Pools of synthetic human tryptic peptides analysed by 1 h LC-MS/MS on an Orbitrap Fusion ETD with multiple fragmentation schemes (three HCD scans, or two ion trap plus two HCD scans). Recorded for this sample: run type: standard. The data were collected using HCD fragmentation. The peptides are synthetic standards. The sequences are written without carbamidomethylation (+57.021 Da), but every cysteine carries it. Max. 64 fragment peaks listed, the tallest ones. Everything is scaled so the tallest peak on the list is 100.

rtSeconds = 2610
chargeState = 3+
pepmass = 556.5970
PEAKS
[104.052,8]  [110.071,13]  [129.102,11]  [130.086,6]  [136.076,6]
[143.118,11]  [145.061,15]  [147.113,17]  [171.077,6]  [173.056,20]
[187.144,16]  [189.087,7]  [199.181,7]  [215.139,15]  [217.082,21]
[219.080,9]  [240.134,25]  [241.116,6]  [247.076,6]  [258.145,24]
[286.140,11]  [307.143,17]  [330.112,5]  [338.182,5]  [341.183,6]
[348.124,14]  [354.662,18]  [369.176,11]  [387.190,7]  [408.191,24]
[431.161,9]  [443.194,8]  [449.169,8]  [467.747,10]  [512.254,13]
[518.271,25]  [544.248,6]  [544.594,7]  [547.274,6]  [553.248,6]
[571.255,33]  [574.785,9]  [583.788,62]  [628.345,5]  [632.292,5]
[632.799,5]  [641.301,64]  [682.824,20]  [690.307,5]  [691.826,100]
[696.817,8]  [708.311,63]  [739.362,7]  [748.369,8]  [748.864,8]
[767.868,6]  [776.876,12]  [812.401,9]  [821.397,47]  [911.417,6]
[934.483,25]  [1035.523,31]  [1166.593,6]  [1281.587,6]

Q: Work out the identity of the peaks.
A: y1 +K = 147.113, y2 +C = 307.143, y3 +T = 408.191, y4 +Y = 571.255, y5 +H = 708.311, y5++ = 354.662, y6 +L = 821.397, y7 +L = 934.483, y7++ = 467.747, y8 +T = 1035.523, y8++ = 518.271, y9++ +M = 583.788, y10 +D = 1281.587, y10++ = 641.301, y11++ +T = 691.826, y12++ +L = 748.369, y13++ +G = 776.876, b2 +DG = 173.056, b3 +L = 286.140, b4 +T = 387.190, y1-H2O = 129.102, y1-NH3 = 130.086, y4-H2O = 553.248, y5-H2O = 690.307, y9-H2O++ = 574.785, y10-H2O++ = 632.292, y11-H2O++ = 682.824, y12-H2O++ = 739.362, y13-H2O++ = 767.868, b4-H2O = 369.176, a2 = 145.061, a3 = 258.145, int(LT-CO) = 187.144, int(TD-CO) = 189.087, int(LT) = 215.139, int(TD) = 217.082, int(DM-CO) = 219.080, int(DM) = 247.076, int(TDM-H2O) = 330.112, int(TDM) = 348.124, int(TDMT) = 449.169, imm. M = 104.052, imm. H = 110.071, imm. Y = 136.076, y10-H2O++ isotope = 632.799, y12++ isotope = 748.864

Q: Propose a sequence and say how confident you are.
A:
  DGLTDMTLLHYTCK	99%

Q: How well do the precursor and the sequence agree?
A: With a calculated m/z of 556.5971, the error comes to -0.2 ppm.

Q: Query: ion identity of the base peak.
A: m/z 691.826 is y11++: the last 11 residues (TDMTLLHYTCK), charge 2+.

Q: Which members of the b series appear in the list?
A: b2, b3 and b4.

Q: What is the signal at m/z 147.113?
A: m/z 147.113: y1, the last residue (K), charge 1+.